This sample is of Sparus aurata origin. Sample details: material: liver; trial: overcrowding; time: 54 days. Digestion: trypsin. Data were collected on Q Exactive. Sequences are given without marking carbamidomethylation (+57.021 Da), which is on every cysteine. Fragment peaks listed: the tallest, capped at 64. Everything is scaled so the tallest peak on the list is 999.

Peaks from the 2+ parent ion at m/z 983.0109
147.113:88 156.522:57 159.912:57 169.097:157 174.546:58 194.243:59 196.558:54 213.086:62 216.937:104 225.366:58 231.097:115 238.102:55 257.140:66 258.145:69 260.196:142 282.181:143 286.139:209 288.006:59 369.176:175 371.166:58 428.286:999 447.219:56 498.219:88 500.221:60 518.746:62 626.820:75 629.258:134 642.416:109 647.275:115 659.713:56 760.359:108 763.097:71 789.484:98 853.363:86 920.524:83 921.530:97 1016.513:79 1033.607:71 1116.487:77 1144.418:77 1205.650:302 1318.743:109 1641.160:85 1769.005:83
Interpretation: DGLTEMLGDLMFTIPAIK
Assignment confidence: very high, 99%
Alternatives: n/a
Error: +3.8 ppm; Intensity explained: 69%; Cleavages seen: 10 of 17; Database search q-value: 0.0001; Order not fixed by the main ion series: D1-L3, T4-M6, G8-D9, T13-I14, P15-A16
Fragment assignments: 428.286 y4, 1205.650 y11, 286.139 b3, 369.176 b4-H2O, 169.097 internal-PA, 282.181 internal-IPA, 260.196 y2, 629.258 b6-H2O, 231.097 internal-TE, 647.275 b6, 642.416 y6, 1318.743 y12, 760.359 b7, 789.484 y7, 921.530 y8 isotope, 147.113 y1, 498.219 b5-H2O, 920.524 y8, 1033.607 y9, 258.145 a3, 213.086 internal-TE-H2O